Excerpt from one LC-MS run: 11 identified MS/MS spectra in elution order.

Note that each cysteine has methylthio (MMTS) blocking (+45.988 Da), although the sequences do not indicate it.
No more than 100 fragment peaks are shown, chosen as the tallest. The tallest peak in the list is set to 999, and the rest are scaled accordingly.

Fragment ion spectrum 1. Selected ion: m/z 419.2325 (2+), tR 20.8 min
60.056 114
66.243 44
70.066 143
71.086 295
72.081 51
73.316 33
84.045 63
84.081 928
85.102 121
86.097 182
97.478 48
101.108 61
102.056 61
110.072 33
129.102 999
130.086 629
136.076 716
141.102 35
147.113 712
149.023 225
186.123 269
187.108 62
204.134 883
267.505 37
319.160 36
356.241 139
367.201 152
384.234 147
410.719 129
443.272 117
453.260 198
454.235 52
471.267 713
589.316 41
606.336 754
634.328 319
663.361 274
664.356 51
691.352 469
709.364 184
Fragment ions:
| m/z | ion |
|---|---|
| 72.081 | immonium V |
| 84.081 | immonium K-NH3 |
| 101.108 | immonium K |
| 129.102 | y1-H2O |
| 130.086 | y1-NH3 |
| 136.076 | immonium Y |
| 147.113 | y1 |
| 186.123 | y2-H2O |
| 187.108 | y2-NH3 |
| 204.134 | y2 |
| 356.241 | a4 |
| 367.201 | y3 |
| 384.234 | b4 |
| 410.719 | parent-NH3²⁺ |
| 443.272 | a5 |
| 453.260 | b5-H2O |
| 454.235 | y4 |
| 471.267 | b5 |
| 606.336 | a6 |
| 634.328 | b6 |
| 663.361 | a7 |
| 691.352 | b7 |
Possible identities:
1. RAGVSYGK - 0.98
Matched intensity: 83%
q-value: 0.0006
From protein: Pyruvate dehydrogenase E1 component subunit alpha, mitochondrial (PDA1, P16387)

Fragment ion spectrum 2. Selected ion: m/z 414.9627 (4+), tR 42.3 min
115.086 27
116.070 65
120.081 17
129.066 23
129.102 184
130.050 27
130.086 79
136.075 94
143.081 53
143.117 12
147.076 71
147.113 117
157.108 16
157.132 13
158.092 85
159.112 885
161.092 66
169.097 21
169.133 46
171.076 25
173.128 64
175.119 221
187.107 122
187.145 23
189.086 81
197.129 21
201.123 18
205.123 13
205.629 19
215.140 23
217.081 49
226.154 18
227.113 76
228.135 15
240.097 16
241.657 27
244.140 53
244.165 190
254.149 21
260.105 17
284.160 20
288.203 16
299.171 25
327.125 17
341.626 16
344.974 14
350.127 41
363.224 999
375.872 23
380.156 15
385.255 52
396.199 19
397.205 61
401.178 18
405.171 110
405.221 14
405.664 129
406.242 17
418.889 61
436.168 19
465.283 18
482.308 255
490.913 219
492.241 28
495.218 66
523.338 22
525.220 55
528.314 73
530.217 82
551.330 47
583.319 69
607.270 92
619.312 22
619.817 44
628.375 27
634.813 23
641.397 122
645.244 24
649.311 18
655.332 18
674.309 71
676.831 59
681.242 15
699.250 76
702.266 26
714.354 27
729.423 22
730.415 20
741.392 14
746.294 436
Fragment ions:
| m/z | ion |
|---|---|
| 157.108 | y1-H2O |
| 158.092 | y1-NH3 |
| 159.112 | a2 |
| 169.097 | b2-H2O |
| 173.128 | int VT-CO |
| 175.119 | y1 |
| 187.107 | b2 |
| 189.086 | int TD-CO |
| 201.123 | int VT |
| 217.081 | int TD |
| 241.657 | y4²⁺ |
| 244.140 | int SR |
| 288.203 | y2 |
| 363.224 | y6²⁺ |
| 375.872 | y9³⁺ |
| 385.255 | y3 |
| 401.178 | int ERD |
| 418.889 | y10³⁺ |
| 465.283 | y4-NH3 |
| 482.308 | y4 |
| 490.913 | y12³⁺ |
| 530.217 | int DEER |
| 619.312 | y10-NH3²⁺ |
| 676.831 | y11-NH3²⁺ |
Possible identities:
1. SVTDEERDSRPPIR - 0.99
Matched intensity: 51%
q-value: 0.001
From protein: Coatomer subunit beta (SEC26, P41810)

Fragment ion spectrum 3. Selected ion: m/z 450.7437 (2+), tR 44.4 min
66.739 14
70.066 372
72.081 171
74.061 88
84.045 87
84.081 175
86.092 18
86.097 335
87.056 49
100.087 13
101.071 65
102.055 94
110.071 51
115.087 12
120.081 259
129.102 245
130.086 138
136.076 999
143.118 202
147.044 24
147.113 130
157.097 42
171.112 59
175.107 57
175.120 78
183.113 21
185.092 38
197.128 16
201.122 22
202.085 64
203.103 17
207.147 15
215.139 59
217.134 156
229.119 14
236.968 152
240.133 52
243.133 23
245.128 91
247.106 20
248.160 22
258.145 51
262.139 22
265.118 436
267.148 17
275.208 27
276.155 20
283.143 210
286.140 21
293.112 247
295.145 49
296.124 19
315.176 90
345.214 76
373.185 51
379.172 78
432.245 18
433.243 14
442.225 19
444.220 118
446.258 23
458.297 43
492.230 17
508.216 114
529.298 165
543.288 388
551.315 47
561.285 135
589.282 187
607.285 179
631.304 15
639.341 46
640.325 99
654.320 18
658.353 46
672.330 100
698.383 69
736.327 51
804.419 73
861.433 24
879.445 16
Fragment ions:
| m/z | ion |
|---|---|
| 74.061 | a1 |
| 84.045 | immonium E-H2O |
| 84.081 | immonium K-NH3 |
| 102.055 | immonium E |
| 120.081 | immonium F |
| 129.102 | y1-H2O |
| 130.086 | y1-NH3 |
| 147.113 | y1 |
| 175.107 | a2 |
| 185.092 | b2-H2O |
| 203.103 | b2 |
| 275.208 | y2 |
| 551.315 | y4 |
| 698.383 | y5 |
Possible identities:
1. TTFFEKK - 0.90
Matched intensity: 18%
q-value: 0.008
From protein: Ribonucleoside-diphosphate reductase small chain 2 (RNR4, P49723)

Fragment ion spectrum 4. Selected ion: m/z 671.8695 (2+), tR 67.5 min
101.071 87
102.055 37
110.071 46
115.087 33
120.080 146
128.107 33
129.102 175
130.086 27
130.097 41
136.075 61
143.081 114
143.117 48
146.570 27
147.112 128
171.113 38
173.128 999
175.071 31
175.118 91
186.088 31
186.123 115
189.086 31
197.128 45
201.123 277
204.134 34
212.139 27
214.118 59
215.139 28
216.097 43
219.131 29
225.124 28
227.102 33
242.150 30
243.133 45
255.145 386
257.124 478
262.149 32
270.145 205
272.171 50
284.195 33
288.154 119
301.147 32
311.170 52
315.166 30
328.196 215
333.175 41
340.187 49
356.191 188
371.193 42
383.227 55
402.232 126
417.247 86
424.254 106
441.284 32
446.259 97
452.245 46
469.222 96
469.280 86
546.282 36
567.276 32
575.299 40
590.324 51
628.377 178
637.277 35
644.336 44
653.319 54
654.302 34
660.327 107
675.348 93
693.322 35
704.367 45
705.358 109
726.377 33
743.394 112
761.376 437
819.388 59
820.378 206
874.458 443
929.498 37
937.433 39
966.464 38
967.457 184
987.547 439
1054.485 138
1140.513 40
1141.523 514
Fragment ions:
| m/z | ion |
|---|---|
| 102.055 | immonium E |
| 115.087 | a2 |
| 129.102 | y1-H2O |
| 130.086 | y1-NH3 |
| 143.081 | b2 |
| 147.112 | y1 |
| 257.124 | b3 |
| 328.196 | a4 |
| 356.191 | b4 |
| 417.247 | y4 |
| 452.245 | b5-NH3 |
| 469.280 | b5 |
| 546.282 | y5 |
| 660.327 | y6 |
| 761.376 | y7 |
| 874.458 | y8 |
| 987.547 | y9 |
Possible identities:
1. AANVLITNEGNVK - 0.99
Matched intensity: 33%
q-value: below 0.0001
From protein: Serine/threonine-protein kinase KIC1 (KIC1, P38692)

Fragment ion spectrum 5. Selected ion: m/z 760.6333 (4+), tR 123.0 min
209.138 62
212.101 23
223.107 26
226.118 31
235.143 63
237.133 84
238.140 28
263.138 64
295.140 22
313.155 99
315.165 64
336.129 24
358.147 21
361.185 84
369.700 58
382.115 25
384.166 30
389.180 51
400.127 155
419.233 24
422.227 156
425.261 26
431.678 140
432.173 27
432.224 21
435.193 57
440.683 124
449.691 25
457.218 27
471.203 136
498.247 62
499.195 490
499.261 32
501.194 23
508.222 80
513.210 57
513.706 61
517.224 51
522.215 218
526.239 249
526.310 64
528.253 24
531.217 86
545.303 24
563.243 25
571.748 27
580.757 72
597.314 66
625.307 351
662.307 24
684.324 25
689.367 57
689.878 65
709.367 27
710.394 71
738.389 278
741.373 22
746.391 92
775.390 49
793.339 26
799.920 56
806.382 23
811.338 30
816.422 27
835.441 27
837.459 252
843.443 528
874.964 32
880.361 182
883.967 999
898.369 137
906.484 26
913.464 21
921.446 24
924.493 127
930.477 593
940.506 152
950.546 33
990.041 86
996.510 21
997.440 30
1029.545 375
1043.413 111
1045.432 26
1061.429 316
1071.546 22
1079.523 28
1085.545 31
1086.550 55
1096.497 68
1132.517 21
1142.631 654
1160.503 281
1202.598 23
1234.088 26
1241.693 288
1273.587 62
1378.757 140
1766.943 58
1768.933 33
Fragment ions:
| m/z | ion |
|---|---|
| 209.138 | int HV-CO |
| 212.101 | int PN |
| 226.118 | int PAG |
| 235.143 | int YV-CO |
| 237.133 | int HV |
| 263.138 | int YV |
| 336.129 | b3-CH4SO |
| 358.147 | int GYH |
| 382.115 | b3-H2O |
| 384.166 | int M(+15.99)HV |
| 389.180 | int PAGY |
| 400.127 | b3 |
| 422.227 | y7²⁺ |
| 425.261 | y3 |
| 440.683 | b8-H2O²⁺ |
| 449.691 | b8²⁺ |
| 457.218 | int GYHV |
| 471.203 | a4 |
| 499.195 | b4 |
| 522.215 | b9-H2O²⁺ |
| 526.239 | int PAGYH |
| 526.310 | y4 |
| 531.217 | b9²⁺ |
| 563.243 | int PNTSY |
| 571.748 | b10-H2O²⁺ |
| 580.757 | b10²⁺ |
| 625.307 | int PAGYHV |
| 689.367 | y5 |
| 689.878 | y12²⁺ |
| 746.391 | y6 |
| 793.339 | b7-H2O |
| 799.920 | y14²⁺ |
| 811.338 | b7 |
| 835.441 | y15²⁺ |
| 843.443 | y7 |
| 874.964 | y16-H2O²⁺ |
| 880.361 | b8-H2O |
| 883.967 | y16²⁺ |
| 898.369 | b8 |
| 913.464 | y8-NH3 |
| 930.477 | y8 |
| 940.506 | y17²⁺ |
| 990.041 | y18²⁺ |
| 997.440 | b9-CH4SO |
| 1029.545 | y9 |
| 1043.413 | b9-H2O |
| 1061.429 | b9 |
| 1096.497 | b10-CH4SO |
| 1142.631 | y10 |
| 1160.503 | b10 |
| 1241.693 | y11 |
| 1273.587 | b11 |
| 1378.757 | y12 |
| 1766.943 | y16 |
Possible identities:
1. DM(+15.99)HVPNTSYVIPAGYHVLVSPGYTHLR - 0.99
Matched intensity: 77%
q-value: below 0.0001
From protein: Lanosterol 14-alpha demethylase CYP51 (ERG11, P10614)

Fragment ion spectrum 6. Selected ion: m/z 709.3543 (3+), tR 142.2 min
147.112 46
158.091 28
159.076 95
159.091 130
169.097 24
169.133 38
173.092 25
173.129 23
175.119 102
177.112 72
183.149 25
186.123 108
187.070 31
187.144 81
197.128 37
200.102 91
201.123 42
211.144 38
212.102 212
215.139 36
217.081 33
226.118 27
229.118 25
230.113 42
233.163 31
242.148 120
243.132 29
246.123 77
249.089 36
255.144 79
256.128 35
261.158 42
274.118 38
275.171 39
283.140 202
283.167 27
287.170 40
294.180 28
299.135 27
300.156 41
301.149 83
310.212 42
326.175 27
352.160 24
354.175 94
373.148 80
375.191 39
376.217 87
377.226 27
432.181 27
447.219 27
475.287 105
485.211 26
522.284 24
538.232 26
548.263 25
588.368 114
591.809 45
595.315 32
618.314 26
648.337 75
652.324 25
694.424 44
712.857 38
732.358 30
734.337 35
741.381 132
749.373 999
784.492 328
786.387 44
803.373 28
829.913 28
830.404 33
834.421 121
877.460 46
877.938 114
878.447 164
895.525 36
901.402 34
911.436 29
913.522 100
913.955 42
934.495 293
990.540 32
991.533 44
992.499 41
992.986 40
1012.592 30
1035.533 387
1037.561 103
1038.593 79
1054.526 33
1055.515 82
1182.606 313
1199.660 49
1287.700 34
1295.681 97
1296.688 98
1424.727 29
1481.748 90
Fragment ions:
| m/z | ion |
|---|---|
| 158.091 | y1-NH3 |
| 159.076 | int GT |
| 159.091 | immonium W |
| 169.097 | int PA |
| 173.092 | int TA |
| 175.119 | y1 |
| 186.123 | int GK |
| 187.070 | int GE |
| 200.102 | b3 |
| 212.102 | int AGT-H2O |
| 215.139 | int EL-CO |
| 230.113 | int AGT |
| 233.163 | int LF-CO |
| 243.132 | int EL |
| 246.123 | int SW-CO |
| 261.158 | int LF |
| 274.118 | int SW |
| 283.140 | b4-H2O |
| 287.170 | int TGK |
| 300.156 | int GEL |
| 301.149 | b4 |
| 354.175 | b5-H2O |
| 373.148 | int WGE |
| 375.191 | y6²⁺ |
| 447.219 | int GELF |
| 591.809 | y10²⁺ |
| 652.324 | y5 |
| 712.857 | y12²⁺ |
| 732.358 | y6-NH3 |
| 741.381 | y13²⁺ |
| 749.373 | y6 |
| 829.913 | b17-H2O²⁺ |
| 830.404 | b17-NH3²⁺ |
| 834.421 | y14²⁺ |
| 877.460 | y7 |
| 877.938 | y15²⁺ |
| 878.447 | y15²⁺ isotope |
| 934.495 | y8 |
| 992.499 | y18²⁺ |
| 1035.533 | y9 |
| 1182.606 | y10 |
| 1295.681 | y11 |
| 1296.688 | y11 isotope |
| 1424.727 | y12 |
| 1481.748 | y13 |
Possible identities:
1. AAGTASWGELFTGKPAMFQR - 0.99
Matched intensity: 63%
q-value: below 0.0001
From protein: Low-affinity glucose transporter HXT1 (HXT1, P32465)

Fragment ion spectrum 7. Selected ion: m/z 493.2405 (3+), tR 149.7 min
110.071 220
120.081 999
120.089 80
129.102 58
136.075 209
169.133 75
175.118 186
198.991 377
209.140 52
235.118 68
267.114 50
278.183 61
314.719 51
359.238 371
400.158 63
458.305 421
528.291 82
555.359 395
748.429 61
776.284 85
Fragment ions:
| m/z | ion |
|---|---|
| 110.071 | immonium H |
| 120.081 | immonium F |
| 175.118 | y1 |
| 278.183 | y5²⁺ |
| 359.238 | y3 |
| 400.158 | int HFD |
| 458.305 | y4 |
| 555.359 | y5 |
| 776.284 | b6 |
Possible identities:
1. NCLHFDFPVALR - 0.90
Matched intensity: 71%
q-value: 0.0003
From protein: Proteasome activator BLM10 (BLM10, P43583)

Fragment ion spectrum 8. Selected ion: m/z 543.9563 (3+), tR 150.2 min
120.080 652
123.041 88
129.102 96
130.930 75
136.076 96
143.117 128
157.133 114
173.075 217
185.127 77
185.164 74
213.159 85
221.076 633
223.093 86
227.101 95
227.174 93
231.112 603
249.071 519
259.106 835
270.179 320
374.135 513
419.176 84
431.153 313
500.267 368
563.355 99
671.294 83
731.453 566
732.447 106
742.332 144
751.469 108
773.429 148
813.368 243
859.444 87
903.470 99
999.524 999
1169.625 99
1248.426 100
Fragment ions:
| m/z | ion |
|---|---|
| 129.102 | y1-H2O |
| 221.076 | a2 |
| 249.071 | b2 |
| 270.179 | int VLG |
| 419.176 | int CVLG |
| 500.267 | y8²⁺ |
| 773.429 | y6 |
| 999.524 | y8 |
| 1169.625 | y10 |
Possible identities:
1. VCVLGLPEELMRPK - 0.90
Matched intensity: 36%
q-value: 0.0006
From protein: Ribosomal RNA-processing protein 12 (RRP12, Q12754)
Another precursor seems to contribute: IAAQCCHAALSCFR/3 at m/z 544.55, with b2 185.127, y5 671.294, y6 742.332, y7 813.368, y10 1248.426

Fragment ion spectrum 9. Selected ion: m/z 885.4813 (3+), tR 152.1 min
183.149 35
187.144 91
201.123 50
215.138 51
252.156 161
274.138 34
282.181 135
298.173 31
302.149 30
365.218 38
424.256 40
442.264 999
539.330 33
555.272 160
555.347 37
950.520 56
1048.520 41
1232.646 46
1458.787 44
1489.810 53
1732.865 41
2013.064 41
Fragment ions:
| m/z | ion |
|---|---|
| 187.144 | int LT-CO |
| 201.123 | b2 |
| 215.138 | int LT |
| 282.181 | int PAL |
| 298.173 | b3 |
| 424.256 | y4-H2O |
| 442.264 | y4 |
| 555.272 | int PALTGD |
| 555.347 | y5 |
| 950.520 | y17²⁺ |
| 1232.646 | y11 |
Possible identities:
1. TVPALTGDPLSIKENDFTSLIPPTK - 0.90
Matched intensity: 75%
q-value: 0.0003
From protein: Lysophospholipase NTE1 (NTE1, Q04958)

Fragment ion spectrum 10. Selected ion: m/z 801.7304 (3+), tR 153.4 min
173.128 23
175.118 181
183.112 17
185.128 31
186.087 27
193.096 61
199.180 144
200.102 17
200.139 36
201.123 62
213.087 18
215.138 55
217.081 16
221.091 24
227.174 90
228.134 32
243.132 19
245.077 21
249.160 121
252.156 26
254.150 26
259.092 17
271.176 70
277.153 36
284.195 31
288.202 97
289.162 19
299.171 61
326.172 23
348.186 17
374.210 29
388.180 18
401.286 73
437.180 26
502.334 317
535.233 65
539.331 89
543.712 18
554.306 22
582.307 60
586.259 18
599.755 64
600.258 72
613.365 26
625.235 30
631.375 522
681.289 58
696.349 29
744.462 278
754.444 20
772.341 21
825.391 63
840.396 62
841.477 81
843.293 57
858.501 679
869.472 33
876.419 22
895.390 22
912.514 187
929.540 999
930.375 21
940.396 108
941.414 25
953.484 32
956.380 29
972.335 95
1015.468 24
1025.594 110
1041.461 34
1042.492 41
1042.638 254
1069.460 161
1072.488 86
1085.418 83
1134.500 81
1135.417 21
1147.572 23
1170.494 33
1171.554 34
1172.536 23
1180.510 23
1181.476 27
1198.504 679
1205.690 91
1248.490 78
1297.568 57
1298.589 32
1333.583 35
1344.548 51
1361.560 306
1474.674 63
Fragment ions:
| m/z | ion |
|---|---|
| 175.118 | y1 |
| 185.128 | int LA |
| 186.087 | int AN |
| 199.180 | a2 |
| 200.139 | int NL-CO |
| 215.138 | int TI |
| 217.081 | int ED-CO |
| 227.174 | b2 |
| 228.134 | int NL |
| 243.132 | int LE |
| 245.077 | int ED |
| 249.160 | int YL-CO |
| 259.092 | int EE |
| 271.176 | y2-NH3 |
| 277.153 | int YL |
| 288.202 | y2 |
| 299.171 | int LAN |
| 374.210 | b3 |
| 401.286 | y3 |
| 502.334 | y4 |
| 535.233 | b9²⁺ |
| 582.307 | b5 |
| 599.755 | b10²⁺ |
| 600.258 | b10²⁺ isotope |
| 613.365 | y5-H2O |
| 631.375 | y5 |
| 681.289 | b11²⁺ |
| 696.349 | b6 |
| 744.462 | y6 |
| 825.391 | b7 |
| 841.477 | y7-NH3 |
| 858.501 | y7 |
| 876.419 | b8-CH4SO |
| 912.514 | y8-NH3 |
| 929.540 | y8 |
| 1025.594 | y9-NH3 |
| 1041.461 | a9 |
| 1069.460 | b9 |
| 1134.500 | b10-CH4SO |
| 1181.476 | b10-NH3 |
| 1198.504 | b10 |
| 1205.690 | y10 |
| 1297.568 | b11-CH4SO |
| 1344.548 | b11-NH3 |
| 1361.560 | b11 |
Possible identities:
1. IIM(+15.99)AHNEDEEYLANLETILR - 0.99
Matched intensity: 76%
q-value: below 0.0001
From protein: Nucleoporin NUP120 (NUP120, P35729)

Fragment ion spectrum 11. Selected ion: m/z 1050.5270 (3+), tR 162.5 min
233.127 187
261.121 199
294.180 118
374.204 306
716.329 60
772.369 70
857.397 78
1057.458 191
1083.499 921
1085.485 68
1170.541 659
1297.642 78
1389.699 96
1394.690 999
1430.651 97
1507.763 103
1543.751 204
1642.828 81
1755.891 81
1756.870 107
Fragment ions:
| m/z | ion |
|---|---|
| 233.127 | int PY-CO |
| 261.121 | int PY |
| 374.204 | int IPY |
| 772.369 | b13²⁺ |
| 857.397 | y7 |
| 1057.458 | b9 |
| 1083.499 | y9 |
| 1170.541 | b10 |
| 1297.642 | y11 |
| 1394.690 | y12 |
| 1430.651 | b12 |
| 1507.763 | y13 |
| 1543.751 | b13 |
| 1642.828 | b14 |
| 1755.891 | b15 |
Possible identities:
1. ADAYLQEHEIPYLVLPTIPEMTDLYSK - 0.90
Matched intensity: 90%
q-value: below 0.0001
From protein: Dilute domain-containing protein YPR089W (YPR089W, O13585)

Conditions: The sample was sourced from Saccharomyces cerevisiae. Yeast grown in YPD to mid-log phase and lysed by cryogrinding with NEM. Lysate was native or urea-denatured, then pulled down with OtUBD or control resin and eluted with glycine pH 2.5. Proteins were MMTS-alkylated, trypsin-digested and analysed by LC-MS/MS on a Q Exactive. The sample: material: whole cell lysate, affinity pulldown eluate; medium: YPD; time: mid-exponential phase. For digestion, trypsin was used. Data acquired on Q Exactive.